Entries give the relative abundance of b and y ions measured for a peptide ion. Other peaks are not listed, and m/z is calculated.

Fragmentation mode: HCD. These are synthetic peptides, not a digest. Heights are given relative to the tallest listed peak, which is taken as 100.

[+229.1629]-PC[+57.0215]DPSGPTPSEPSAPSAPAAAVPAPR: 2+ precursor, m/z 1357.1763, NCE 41
x=175.119 y=3 [y1]
x=272.172 y=6 [y2]
x=343.209 y=1 [y3]
x=440.262 y=19 [y4]
x=487.254 y=13 [b2]
x=539.330 y=4 [y5]
x=602.281 y=100 [b3]
x=610.367 y=3 [y6]
x=681.404 y=3 [y7]
x=699.333 y=2 [b4]
x=786.365 y=8 [b5]
x=843.387 y=9 [b6]
x=849.494 y=10 [y9]
x=920.531 y=5 [y10]
x=1007.563 y=1 [y11]
x=1041.487 y=6 [b8]
x=1104.616 y=11 [y12]
x=1175.653 y=4 [y13]
x=1225.572 y=1 [b10]
x=1262.685 y=2 [y14]
x=1354.615 y=2 [b11]
x=1359.738 y=17 [y15]
x=1672.865 y=3 [y18]

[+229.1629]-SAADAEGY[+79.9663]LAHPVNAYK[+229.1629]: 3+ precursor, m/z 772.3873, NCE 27
x=317.202 y=3 [b1]
x=376.276 y=6 [y1]
x=388.239 y=2 [b2]
x=459.276 y=2 [b3]
x=460.774 y=18 [y6 2+]
x=529.303 y=27 [y7 2+]
x=539.339 y=8 [y2]
x=564.822 y=6 [y8 2+]
x=574.303 y=15 [b4]
x=610.376 y=6 [y3]
x=621.364 y=3 [y9 2+]
x=645.341 y=3 [b5]
x=698.311 y=100 [b11 2+]
x=724.419 y=16 [y4]
x=746.837 y=4 [b12 2+]
x=774.383 y=8 [b6]
x=796.371 y=13 [b13 2+]
x=823.488 y=6 [y5]
x=831.405 y=3 [b7]
x=835.911 y=1 [y12 2+]
x=853.393 y=7 [b14 2+]
x=871.429 y=15 [y13 2+]
x=888.911 y=6 [b15 2+]
x=920.540 y=67 [y6]
x=928.943 y=2 [y14 2+]
x=970.443 y=4 [b16 2+]
x=999.980 y=1 [y16 2+]
x=1057.599 y=3 [y7]
x=1074.434 y=5 [b8]
x=1187.518 y=4 [b9]
x=1258.555 y=18 [b10]
x=1395.614 y=4 [b11]

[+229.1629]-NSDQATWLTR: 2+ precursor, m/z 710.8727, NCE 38
x=175.119 y=100 [y1]
x=276.167 y=21 [y2]
x=344.213 y=43 [b1]
x=389.251 y=15 [y3]
x=431.245 y=14 [b2]
x=546.272 y=100 [b3]
x=575.330 y=13 [y4]
x=674.331 y=33 [b4]
x=676.378 y=10 [y5]
x=745.368 y=40 [b5]
x=747.415 y=12 [y6]
x=846.415 y=56 [b6]
x=875.473 y=64 [y7]
x=990.500 y=9 [y8]
x=1032.495 y=16 [b7]
x=1077.532 y=15 [y9]
x=1145.579 y=7 [b8]
x=1246.627 y=11 [b9]

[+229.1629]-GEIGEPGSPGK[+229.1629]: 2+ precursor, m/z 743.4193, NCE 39
x=287.192 y=14 [b1]
x=376.276 y=19 [y1]
x=386.232 y=2 [y6 2+]
x=416.234 y=77 [b2]
x=433.297 y=7 [y2]
x=529.318 y=29 [b3]
x=530.350 y=92 [y3]
x=586.340 y=28 [b4]
x=617.382 y=14 [y4]
x=674.403 y=9 [y5]
x=715.382 y=85 [b5]
x=771.456 y=100 [y6]
x=812.435 y=3 [b6]
x=869.457 y=8 [b7]
x=900.499 y=3 [y7]
x=956.489 y=17 [b8]
x=957.520 y=18 [y8]
x=1070.604 y=5 [y9]
x=1110.563 y=2 [b10]

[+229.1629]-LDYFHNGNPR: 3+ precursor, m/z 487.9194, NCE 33
x=175.119 y=12 [y1]
x=272.172 y=11 [y2]
x=343.254 y=6 [b1]
x=347.673 y=40 [y6 2+]
x=386.215 y=3 [y3]
x=421.207 y=4 [y7 2+]
x=443.236 y=43 [y4]
x=453.240 y=13 [b5 2+]
x=458.281 y=71 [b2]
x=502.738 y=7 [y8 2+]
x=510.261 y=10 [b6 2+]
x=538.772 y=3 [b7 2+]
x=557.279 y=100 [y5]
x=560.252 y=3 [y9 2+]
x=595.793 y=4 [b8 2+]
x=621.345 y=72 [b3]
x=644.320 y=1 [b9 2+]
x=694.338 y=33 [y6]
x=768.413 y=65 [b4]
x=841.406 y=4 [y7]
x=905.472 y=1 [b5]

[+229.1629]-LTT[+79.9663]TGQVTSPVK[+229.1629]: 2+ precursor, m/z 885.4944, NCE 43
x=343.254 y=79 [b1]
x=376.276 y=100 [y1]
x=444.302 y=28 [b2]
x=475.344 y=12 [y2]
x=572.397 y=87 [y3]
x=659.429 y=33 [y4]
x=760.477 y=23 [y5]
x=859.545 y=7 [y6]
x=1044.625 y=4 [y8]

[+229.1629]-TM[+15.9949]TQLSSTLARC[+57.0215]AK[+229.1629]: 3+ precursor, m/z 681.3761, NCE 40
x=331.218 y=46 [b1]
x=376.276 y=100 [y1]
x=447.313 y=59 [y2]
x=474.287 y=14 [y6 2+]
x=478.253 y=11 [b2]
x=568.326 y=16 [y8 2+]
x=579.301 y=8 [b3]
x=607.344 y=84 [y3]
x=611.842 y=10 [y9 2+]
x=668.384 y=17 [y10 2+]
x=707.360 y=25 [b4]
x=732.414 y=79 [y11 2+]
x=782.938 y=24 [y12 2+]
x=820.444 y=11 [b5]
x=947.566 y=10 [y6]
x=1048.614 y=11 [y7]
x=1135.646 y=13 [y8]
x=1222.677 y=29 [y9]
x=1335.762 y=13 [y10]
x=1666.845 y=22 [b13]

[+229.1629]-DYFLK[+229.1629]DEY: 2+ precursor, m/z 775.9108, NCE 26
x=345.197 y=16 [b1]
x=508.260 y=8 [b2]
x=563.339 y=16 [b5 2+]
x=620.853 y=100 [b6 2+]
x=655.329 y=8 [b3]
x=685.374 y=44 [b7 2+]
x=768.413 y=9 [b4]
x=783.409 y=11 [y4]
x=896.493 y=11 [y5]
x=1043.561 y=10 [y6]
x=1206.624 y=22 [y7]

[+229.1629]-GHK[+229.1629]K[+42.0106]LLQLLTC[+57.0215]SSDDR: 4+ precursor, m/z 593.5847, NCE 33
x=175.119 y=12 [y1]
x=290.146 y=20 [y2]
x=317.876 y=21 [b4 3+]
x=355.571 y=37 [b5 3+]
x=370.137 y=6 [y6 2+]
x=391.258 y=4 [b3 2+]
x=393.266 y=30 [b6 3+]
x=405.173 y=2 [y3]
x=420.661 y=6 [y7 2+]
x=435.952 y=93 [b7 3+]
x=473.646 y=32 [b8 3+]
x=476.311 y=17 [b4 2+]
x=477.203 y=1 [y8 2+]
x=492.205 y=9 [y4]
x=511.341 y=2 [b9 3+]
x=532.853 y=36 [b5 2+]
x=545.024 y=9 [b10 3+]
x=579.237 y=29 [y5]
x=589.395 y=50 [b6 2+]
x=653.424 y=100 [b7 2+]
x=709.966 y=64 [b8 2+]
x=739.268 y=34 [y6]
x=766.508 y=14 [b9 2+]
x=817.032 y=3 [b10 2+]
x=840.315 y=65 [y7]
x=953.399 y=17 [y8]
x=1066.483 y=6 [y9]
x=1194.542 y=2 [y10]

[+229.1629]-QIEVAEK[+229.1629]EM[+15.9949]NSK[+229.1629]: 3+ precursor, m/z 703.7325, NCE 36
x=358.229 y=100 [b1]
x=376.276 y=29 [y1]
x=463.308 y=14 [y2]
x=471.313 y=29 [b2]
x=577.351 y=29 [y3]
x=600.355 y=57 [b3]
x=628.884 y=29 [b7 2+]
x=693.406 y=43 [b8 2+]
x=699.424 y=43 [b4]
x=770.461 y=29 [b5]
x=876.484 y=29 [y11 2+]
x=899.504 y=43 [b6]

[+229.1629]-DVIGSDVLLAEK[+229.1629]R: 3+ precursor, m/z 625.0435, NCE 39
x=175.119 y=54 [y1]
x=266.692 y=88 [y2 2+]
x=331.213 y=4 [y3 2+]
x=345.197 y=90 [b1]
x=366.732 y=10 [y4 2+]
x=423.274 y=11 [y5 2+]
x=444.266 y=61 [b2]
x=479.816 y=10 [y6 2+]
x=529.350 y=100 [y7 2+]
x=532.377 y=18 [y2]
x=557.350 y=42 [b3]
x=586.864 y=5 [y8 2+]
x=614.371 y=16 [b4]
x=630.380 y=4 [y9 2+]
x=658.890 y=19 [y10 2+]
x=661.419 y=5 [y3]
x=701.403 y=8 [b5]
x=715.432 y=42 [y11 2+]
x=732.457 y=18 [y4]
x=764.967 y=17 [y12 2+]
x=816.430 y=94 [b6]
x=845.541 y=15 [y5]
x=850.006 y=13 [b12 2+]
x=915.498 y=31 [b7]
x=958.625 y=7 [y6]
x=1028.583 y=13 [b8]
x=1057.693 y=4 [y7]
x=1141.667 y=3 [b9]
x=1172.720 y=2 [y8]
x=1212.704 y=2 [b10]
x=1259.752 y=2 [y9]
x=1316.774 y=8 [y10]
x=1341.746 y=2 [b11]
x=1429.858 y=1 [y11]